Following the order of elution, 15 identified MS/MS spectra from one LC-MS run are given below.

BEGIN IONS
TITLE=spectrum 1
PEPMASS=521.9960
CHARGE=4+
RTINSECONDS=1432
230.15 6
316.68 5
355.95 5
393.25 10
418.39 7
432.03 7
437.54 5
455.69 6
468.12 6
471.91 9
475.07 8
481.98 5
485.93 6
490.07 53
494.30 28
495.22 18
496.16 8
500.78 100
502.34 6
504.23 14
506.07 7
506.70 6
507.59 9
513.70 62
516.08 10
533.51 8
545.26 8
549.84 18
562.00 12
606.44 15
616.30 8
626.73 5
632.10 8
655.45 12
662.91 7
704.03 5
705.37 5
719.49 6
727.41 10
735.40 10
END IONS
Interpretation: (+229.16)-DSIAC(+57.02)GHQLIEHC(+57.02)C(+57.02)R
Probability: 0.99
Chemical formula: C81[13C]4H138N27[15N]O27S3; Measured neutral mass: 2083.955 Da; Order not shown by the fragments: D1-S2, H7-Q8, H12-R15
Matched peaks: 432.03 -> b2, 494.30 -> y7++, 545.26 -> b3, 549.84 -> b8++, 606.44 -> b9++, 616.30 -> b4, 626.73 -> y9++, 632.10 -> y4, 655.45 -> y10++, 662.91 -> b10++, 727.41 -> b11++, 735.40 -> y11++

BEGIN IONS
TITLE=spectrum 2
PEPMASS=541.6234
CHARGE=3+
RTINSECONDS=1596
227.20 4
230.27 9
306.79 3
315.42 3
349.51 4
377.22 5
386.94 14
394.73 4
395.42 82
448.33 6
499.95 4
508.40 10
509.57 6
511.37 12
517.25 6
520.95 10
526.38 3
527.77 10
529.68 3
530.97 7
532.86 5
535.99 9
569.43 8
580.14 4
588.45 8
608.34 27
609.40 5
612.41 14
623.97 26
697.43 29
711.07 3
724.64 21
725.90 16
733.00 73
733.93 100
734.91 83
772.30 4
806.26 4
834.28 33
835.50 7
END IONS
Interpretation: (+229.16)-FAC(+57.02)PEC(+57.02)PK(+229.16)R
Probability: 0.99
Chemical formula: C65[13C]8H117N17[15N]2O18S2; Measured neutral mass: 1621.848 Da; Order not shown by the fragments: P4-E5, P7-R9
Matched peaks: 315.42 -> y3++, 377.22 -> b1, 395.42 -> y4++, 448.33 -> b2, 508.40 -> y6++, 535.99 -> precursor-H2O+++, 588.45 -> y7++, 608.34 -> b3, 609.40 -> b3 isotope, 612.41 -> y3-NH3, 623.97 -> y8++, 834.28 -> b5

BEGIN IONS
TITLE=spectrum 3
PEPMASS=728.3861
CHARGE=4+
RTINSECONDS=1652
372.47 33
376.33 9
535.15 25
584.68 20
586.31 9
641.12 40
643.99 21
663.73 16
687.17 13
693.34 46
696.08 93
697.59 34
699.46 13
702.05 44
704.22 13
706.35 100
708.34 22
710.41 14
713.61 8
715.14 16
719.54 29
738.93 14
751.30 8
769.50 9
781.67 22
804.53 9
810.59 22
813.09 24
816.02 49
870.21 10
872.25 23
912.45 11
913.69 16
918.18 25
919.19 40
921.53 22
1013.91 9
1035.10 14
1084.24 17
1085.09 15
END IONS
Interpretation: (+229.16)-QRNDVGGGGSESQELVPRPGGNNK(+229.16)
Probability: 0.90
Chemical formula: C114[13C]8H202N38[15N]2O42; Measured neutral mass: 2909.515 Da; Order not shown by the fragments: Q1-D4, G6-E11, L15-R18, P19-N23
Matched peaks: 372.47 -> b4++, 376.33 -> y1, 586.31 -> y3-H2O, 641.12 -> y10++, 643.99 -> b11++, 699.46 -> b18+++, 751.30 -> b13++, 769.50 -> y12++, 813.09 -> y13++, 816.02 -> b14++, 1035.10 -> y19++

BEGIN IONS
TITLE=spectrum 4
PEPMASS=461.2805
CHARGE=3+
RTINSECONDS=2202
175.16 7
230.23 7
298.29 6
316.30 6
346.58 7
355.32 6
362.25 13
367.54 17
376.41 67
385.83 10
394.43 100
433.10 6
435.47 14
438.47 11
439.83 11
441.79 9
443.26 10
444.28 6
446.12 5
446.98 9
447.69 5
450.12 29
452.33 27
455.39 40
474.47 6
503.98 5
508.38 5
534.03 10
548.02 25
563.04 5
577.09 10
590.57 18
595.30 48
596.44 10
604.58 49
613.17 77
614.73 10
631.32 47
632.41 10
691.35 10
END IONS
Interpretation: (+229.16)-HLDRPVFLR
Probability: 0.99
Chemical formula: C61[13C]4H105N18[15N]O14; Measured neutral mass: 1380.820 Da; Order not shown by the fragments: L2-D3, P5-V6
Matched peaks: 175.16 -> y1, 298.29 -> b3++, 316.30 -> y5++, 376.41 -> b4++, 394.43 -> y6++, 435.47 -> y3, 455.39 -> precursor-H2O+++, 474.47 -> b6++, 508.38 -> y8++, 548.02 -> b7++, 595.30 -> b3, 596.44 -> b3 isotope, 604.58 -> b8++, 631.32 -> y5, 632.41 -> y5 isotope

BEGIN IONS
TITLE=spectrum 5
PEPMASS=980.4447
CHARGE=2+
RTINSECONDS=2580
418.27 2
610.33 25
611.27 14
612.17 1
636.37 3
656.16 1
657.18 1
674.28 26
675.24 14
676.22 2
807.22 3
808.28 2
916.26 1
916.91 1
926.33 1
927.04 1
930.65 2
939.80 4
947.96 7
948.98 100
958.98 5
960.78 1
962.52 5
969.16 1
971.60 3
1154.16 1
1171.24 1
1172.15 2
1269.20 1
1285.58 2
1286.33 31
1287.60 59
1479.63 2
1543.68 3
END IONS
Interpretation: (+229.16)-STPYEC(+57.02)GFDPM(+15.99)SPAR
Probability: 0.90
Chemical formula: C81[13C]4H127N20[15N]O28S2; Measured neutral mass: 1958.875 Da; Order not shown by the fragments: S1-T2, P3-E5, C6-D9, P10-R15
Matched peaks: 418.27 -> b2, 674.28 -> y6, 675.24 -> y6 isotope, 807.22 -> b5, 808.28 -> b5 isotope, 971.60 -> precursor-H2O++, 1286.33 -> b9

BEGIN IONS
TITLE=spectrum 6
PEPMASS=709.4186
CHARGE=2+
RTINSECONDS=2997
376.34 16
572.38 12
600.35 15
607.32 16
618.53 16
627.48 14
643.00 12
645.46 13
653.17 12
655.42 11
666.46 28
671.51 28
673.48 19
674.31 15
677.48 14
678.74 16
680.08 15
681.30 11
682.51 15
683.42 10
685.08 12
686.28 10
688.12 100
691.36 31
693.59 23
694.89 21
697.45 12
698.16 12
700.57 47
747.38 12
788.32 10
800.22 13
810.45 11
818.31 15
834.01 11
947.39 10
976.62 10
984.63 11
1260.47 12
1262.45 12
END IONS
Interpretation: (+229.16)-LQEAELEK(+229.16)
Probability: 0.99
Chemical formula: C57[13C]8H110N12[15N]2O20; Measured neutral mass: 1416.823 Da; Order not shown by the fragments: L1-Q2, L6-E7
Matched peaks: 376.34 -> y1, 572.38 -> a3, 600.35 -> b3, 618.53 -> y3, 671.51 -> b4, 700.57 -> precursor-H2O++, 747.38 -> y4, 818.31 -> y5, 947.39 -> y6

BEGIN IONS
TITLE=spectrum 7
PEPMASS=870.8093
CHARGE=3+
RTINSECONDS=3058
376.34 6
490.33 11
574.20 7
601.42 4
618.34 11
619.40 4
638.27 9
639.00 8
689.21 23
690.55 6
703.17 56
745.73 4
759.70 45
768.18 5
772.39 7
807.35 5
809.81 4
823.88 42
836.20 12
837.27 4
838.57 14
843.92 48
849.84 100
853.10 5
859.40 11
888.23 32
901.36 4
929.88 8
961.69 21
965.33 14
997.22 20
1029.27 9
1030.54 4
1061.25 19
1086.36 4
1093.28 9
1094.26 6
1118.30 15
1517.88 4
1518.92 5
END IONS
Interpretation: (+229.16)-K(+229.16)VFAQNEEIQEM(+15.99)AQNK(+229.16)
Probability: 0.99
Chemical formula: C105[13C]12H191N26[15N]3O35S; Measured neutral mass: 2609.406 Da; Order not shown by the fragments: K1-E7
Matched peaks: 376.34 -> y1, 490.33 -> y2, 618.34 -> y3, 619.40 -> y3 isotope, 638.27 -> b7++, 689.21 -> y4, 703.17 -> b8++, 759.70 -> b9++, 823.88 -> b10++, 836.20 -> y5, 837.27 -> y5 isotope, 888.23 -> b11++, 961.69 -> b12++, 965.33 -> y6, 997.22 -> b13++, 1061.25 -> b14++, 1093.28 -> y7, 1094.26 -> y7 isotope, 1118.30 -> b15++, 1517.88 -> b9, 1518.92 -> b9 isotope

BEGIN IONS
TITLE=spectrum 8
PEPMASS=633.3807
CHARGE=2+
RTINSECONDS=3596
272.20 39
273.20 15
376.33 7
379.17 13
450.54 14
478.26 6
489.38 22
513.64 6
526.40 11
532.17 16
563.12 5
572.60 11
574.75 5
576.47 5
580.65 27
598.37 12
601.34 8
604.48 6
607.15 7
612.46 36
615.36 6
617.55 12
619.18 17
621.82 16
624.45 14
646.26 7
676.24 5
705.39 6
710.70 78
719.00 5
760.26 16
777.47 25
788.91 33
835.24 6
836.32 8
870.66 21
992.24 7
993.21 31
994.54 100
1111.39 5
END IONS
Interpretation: (+229.16)-SIMTDIK(+229.16)
Probability: 0.90
Chemical formula: C50[13C]8H102N10[15N]2O16S; Measured neutral mass: 1264.747 Da; Order not shown by the fragments: S1-I2
Matched peaks: 376.33 -> y1, 489.38 -> y2, 604.48 -> y3, 624.45 -> precursor-H2O++, 705.39 -> y4, 777.47 -> b5, 836.32 -> y5

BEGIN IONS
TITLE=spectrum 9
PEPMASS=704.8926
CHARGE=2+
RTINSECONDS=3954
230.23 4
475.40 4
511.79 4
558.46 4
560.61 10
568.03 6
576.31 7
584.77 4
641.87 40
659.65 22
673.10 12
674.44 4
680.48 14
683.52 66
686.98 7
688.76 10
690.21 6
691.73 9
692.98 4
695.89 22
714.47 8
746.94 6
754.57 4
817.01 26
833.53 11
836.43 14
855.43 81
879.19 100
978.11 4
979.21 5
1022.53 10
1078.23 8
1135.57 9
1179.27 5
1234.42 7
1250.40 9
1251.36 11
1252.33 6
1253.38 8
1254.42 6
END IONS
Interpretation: (+229.16)-TGSTPYWIVR
Probability: 0.90
Chemical formula: C63[13C]4H102N15[15N]O17; Measured neutral mass: 1407.771 Da; Order not shown by the fragments: T1-S3
Matched peaks: 475.40 -> b3, 558.46 -> b4-H2O, 576.31 -> b4, 673.10 -> b5, 695.89 -> precursor-H2O++, 833.53 -> y6, 836.43 -> b6, 1022.53 -> b7, 1135.57 -> b8, 1234.42 -> b9

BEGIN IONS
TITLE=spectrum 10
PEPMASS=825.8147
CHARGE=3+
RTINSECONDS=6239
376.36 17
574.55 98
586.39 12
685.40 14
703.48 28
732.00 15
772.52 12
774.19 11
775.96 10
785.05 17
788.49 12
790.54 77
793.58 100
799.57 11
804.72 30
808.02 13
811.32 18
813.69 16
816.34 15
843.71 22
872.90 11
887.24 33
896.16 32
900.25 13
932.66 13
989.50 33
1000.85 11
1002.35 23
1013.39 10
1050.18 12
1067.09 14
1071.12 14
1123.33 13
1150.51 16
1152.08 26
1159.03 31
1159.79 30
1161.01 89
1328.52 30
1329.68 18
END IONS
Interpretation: (+229.16)-LENVSQLSLDK(+229.16)SPTEK(+229.16)
Probability: 0.99
Chemical formula: C100[13C]12H190N23[15N]3O35; Measured neutral mass: 2474.422 Da; Order not shown by the fragments: E2-N3, S8-D10, P13-E15
Matched peaks: 376.36 -> y1, 574.55 -> y6++, 586.39 -> b3, 685.40 -> b4, 703.48 -> y4, 732.00 -> y9++, 772.52 -> b5, 788.49 -> y10++, 790.54 -> y5, 843.71 -> b11++ or y11-H2O++, 887.24 -> b12++, 896.16 -> y12++, 1067.09 -> y15++

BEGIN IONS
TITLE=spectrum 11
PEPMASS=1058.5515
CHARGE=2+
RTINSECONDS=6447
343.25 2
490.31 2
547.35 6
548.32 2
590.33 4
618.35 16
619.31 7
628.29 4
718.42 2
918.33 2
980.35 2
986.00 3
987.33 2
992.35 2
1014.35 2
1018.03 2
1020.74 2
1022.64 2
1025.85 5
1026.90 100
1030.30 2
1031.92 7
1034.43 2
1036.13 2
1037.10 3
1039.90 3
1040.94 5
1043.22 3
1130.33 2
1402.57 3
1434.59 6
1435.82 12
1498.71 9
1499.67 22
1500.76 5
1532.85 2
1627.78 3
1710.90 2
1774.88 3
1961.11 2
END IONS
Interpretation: (+229.16)-IFGAPPPSESM(+15.99)EGPSLVR
Probability: 0.90
Chemical formula: C91[13C]4H151N22[15N]O29S; Measured neutral mass: 2115.088 Da; Order not shown by the fragments: P5-E12, G13-R18
Matched peaks: 343.25 -> b1, 490.31 -> b2, 547.35 -> b3, 548.32 -> b3 isotope, 590.33 -> a4, 618.35 -> b4, 619.31 -> b4 isotope, 628.29 -> y6, 1498.71 -> y14

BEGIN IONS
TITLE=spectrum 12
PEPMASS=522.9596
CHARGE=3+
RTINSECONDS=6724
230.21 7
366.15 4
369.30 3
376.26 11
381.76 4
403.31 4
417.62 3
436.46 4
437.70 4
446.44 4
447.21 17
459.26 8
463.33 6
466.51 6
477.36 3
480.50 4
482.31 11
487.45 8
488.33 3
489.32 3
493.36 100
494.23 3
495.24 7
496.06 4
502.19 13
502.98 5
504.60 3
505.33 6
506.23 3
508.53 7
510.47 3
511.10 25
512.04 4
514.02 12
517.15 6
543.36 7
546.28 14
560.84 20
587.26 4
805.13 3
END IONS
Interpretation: (+229.16)-LMEAMSEVK(+229.16)A
Probability: 0.90
Chemical formula: C62[13C]8H121N13[15N]2O20S2; Measured neutral mass: 1565.857 Da; Order not shown by the fragments: L1-M5, S6-E7, K9-A10
Matched peaks: 381.76 -> y5++, 403.31 -> b5++, 447.21 -> y2 or y6++, 502.19 -> b7-H2O++, 511.10 -> b7++, 546.28 -> y3, 560.84 -> b8++

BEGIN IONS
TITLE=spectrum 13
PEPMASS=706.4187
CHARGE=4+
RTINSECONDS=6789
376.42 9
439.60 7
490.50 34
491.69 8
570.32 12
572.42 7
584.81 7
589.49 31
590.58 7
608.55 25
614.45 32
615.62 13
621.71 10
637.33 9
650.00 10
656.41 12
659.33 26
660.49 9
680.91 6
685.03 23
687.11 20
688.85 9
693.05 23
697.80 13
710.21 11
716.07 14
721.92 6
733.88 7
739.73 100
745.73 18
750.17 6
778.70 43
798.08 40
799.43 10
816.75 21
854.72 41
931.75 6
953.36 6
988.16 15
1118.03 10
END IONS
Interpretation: (+229.16)-HLIGQVMIDK(+229.16)NPGITSAVNK(+229.16)
Probability: 0.99
Chemical formula: C117[13C]12H219N30[15N]3O34S; Measured neutral mass: 2821.646 Da; Order not shown by the fragments: H1-V6, M7-N11, P12-G13
Matched peaks: 376.42 -> y1, 439.60 -> b6++, 490.50 -> y2, 491.69 -> y2 isotope, 570.32 -> b11+++, 572.42 -> y3-NH3, 589.49 -> y3, 590.58 -> y3 isotope, 621.71 -> b13+++, 659.33 -> b14+++, 693.05 -> b15+++, 721.92 -> b16+++, 745.73 -> b17+++, 778.70 -> b5 or b18+++, 816.75 -> b19+++, 854.72 -> b11++, 931.75 -> b13++, 988.16 -> b14++, 1118.03 -> b17++

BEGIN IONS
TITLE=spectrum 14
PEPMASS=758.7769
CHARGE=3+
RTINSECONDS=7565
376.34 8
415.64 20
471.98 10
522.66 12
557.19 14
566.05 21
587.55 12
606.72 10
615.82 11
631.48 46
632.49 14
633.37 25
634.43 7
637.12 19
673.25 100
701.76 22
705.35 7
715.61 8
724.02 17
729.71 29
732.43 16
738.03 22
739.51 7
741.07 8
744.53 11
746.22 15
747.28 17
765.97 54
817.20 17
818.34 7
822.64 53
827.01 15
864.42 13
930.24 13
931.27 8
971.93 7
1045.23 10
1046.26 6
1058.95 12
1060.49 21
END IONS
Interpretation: (+229.16)-K(+229.16)IEITSVDLALGNETGR
Probability: 0.99
Chemical formula: C93[13C]8H174N24[15N]2O32; Measured neutral mass: 2273.309 Da; Order not shown by the fragments: K1-I4, T5-S6, G12-E14, T15-R17
Matched peaks: 471.98 -> b4++, 566.05 -> b6++, 633.37 -> y6, 634.43 -> y6 isotope, 673.25 -> b8++, 729.71 -> b9++, 746.22 -> y7, 817.20 -> y8, 818.34 -> y8 isotope, 930.24 -> y9, 931.27 -> y9 isotope, 971.93 -> b14++, 1045.23 -> y10, 1046.26 -> y10 isotope

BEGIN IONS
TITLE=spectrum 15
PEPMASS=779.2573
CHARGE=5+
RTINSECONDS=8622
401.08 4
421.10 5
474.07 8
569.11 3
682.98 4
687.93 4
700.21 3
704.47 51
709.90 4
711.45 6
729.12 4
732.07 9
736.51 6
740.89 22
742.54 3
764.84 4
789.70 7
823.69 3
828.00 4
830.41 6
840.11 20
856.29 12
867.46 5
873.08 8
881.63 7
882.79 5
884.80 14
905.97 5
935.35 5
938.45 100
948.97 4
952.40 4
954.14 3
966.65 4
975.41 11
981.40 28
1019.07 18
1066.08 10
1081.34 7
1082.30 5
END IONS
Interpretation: (+229.16)-GLPAGDVLEPVQK(+229.16)PHEGPGEMGK(+229.16)PVVIPK(+229.16)
Probability: 0.90
Chemical formula: C166[13C]16H299N39[15N]4O47S; Measured neutral mass: 3891.250 Da; Order not shown by the fragments: G1-V7, E9-K13, P14-K23, P24-K29
Matched peaks: 881.63 -> y6, 882.79 -> y6 isotope, 981.40 -> y21+++, 1019.07 -> y22+++, 1066.08 -> y16++

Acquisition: The origin of the sample is Homo sapiens. Sample details: run type: fraction series; material: hiPSC-derived pancreatic endocrine cells and adult pancreatic islets (mixed in TMT pool); extract: basic pH reversed-phase peptide fraction. The proteins were cleaved with trypsin. Tandem mass spectra were obtained on Orbitrap Fusion by means of CID fragmentation. Expect fragment mass errors of up to 0.5 m/z.